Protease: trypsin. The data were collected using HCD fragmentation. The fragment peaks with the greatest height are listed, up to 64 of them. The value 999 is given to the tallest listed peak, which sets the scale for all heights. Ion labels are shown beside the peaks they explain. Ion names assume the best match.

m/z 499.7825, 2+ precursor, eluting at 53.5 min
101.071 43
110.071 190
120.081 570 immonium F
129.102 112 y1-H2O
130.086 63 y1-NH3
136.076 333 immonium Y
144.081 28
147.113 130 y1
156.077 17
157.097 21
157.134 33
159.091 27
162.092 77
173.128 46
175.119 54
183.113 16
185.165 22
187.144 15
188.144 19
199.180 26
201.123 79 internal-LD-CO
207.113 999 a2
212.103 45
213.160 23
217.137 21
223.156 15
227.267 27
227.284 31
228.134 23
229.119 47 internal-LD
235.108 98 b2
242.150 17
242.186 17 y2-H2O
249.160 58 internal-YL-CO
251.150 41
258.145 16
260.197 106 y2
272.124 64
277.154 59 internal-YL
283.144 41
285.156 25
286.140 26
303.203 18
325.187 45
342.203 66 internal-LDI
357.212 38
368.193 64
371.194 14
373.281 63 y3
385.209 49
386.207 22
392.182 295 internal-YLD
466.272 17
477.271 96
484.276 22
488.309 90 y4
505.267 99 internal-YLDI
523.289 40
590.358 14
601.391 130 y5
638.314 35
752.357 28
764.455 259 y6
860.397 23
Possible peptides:
#1 SFYLDIIK (confident)
PTMs: none
Calculated mass: 997.5484 Da
Error: +2.0 ppm
Share of listed intensity explained: 70%
Neutral mass: 997.550 Da
Order taken from the database: S1-F2